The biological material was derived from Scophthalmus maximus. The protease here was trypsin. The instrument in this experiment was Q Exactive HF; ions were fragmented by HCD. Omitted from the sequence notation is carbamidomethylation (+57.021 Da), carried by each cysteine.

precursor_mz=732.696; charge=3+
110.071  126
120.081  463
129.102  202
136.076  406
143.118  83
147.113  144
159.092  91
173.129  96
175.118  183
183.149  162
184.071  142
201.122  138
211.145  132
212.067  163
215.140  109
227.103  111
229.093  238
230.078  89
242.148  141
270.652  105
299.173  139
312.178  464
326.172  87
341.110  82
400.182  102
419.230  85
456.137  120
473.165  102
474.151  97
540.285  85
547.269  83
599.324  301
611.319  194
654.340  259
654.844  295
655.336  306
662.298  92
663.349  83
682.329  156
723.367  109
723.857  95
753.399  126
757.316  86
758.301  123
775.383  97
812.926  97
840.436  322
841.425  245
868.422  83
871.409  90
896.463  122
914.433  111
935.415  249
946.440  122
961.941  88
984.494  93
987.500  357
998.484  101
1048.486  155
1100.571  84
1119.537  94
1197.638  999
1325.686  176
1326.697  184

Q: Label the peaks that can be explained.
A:
y1 +R 175.12
y2 +H 312.18
y4 +ID 540.29
y4++ 270.65
y5 +N 654.34
y6 +V 753.40
y7 +S 840.44
y8 +F 987.50
y9 +L 1100.57
y10 +P 1197.64
y10++ 599.32
y11 +Q 1325.69
y11++ 663.35
y14++ +N(+0.98)AI 812.93
y17++ +EDV 984.49
b2 +NN 229.09
b4 +ED 473.17
b7 +VN(+0.98)A 758.30
y11-NH3++ 654.84
b2-NH3 212.07
b3-NH3 341.11
b4-NH3 456.14
internal-PL-CO 183.15
internal-PL 211.15
internal-IQ 242.15
immonium H 110.07
immonium F 120.08
y11 13C 1326.70

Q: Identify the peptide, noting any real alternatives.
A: NNEDVN(+0.98)AIQPLFSVNIDHR - strong

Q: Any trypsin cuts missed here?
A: The peptide contains none.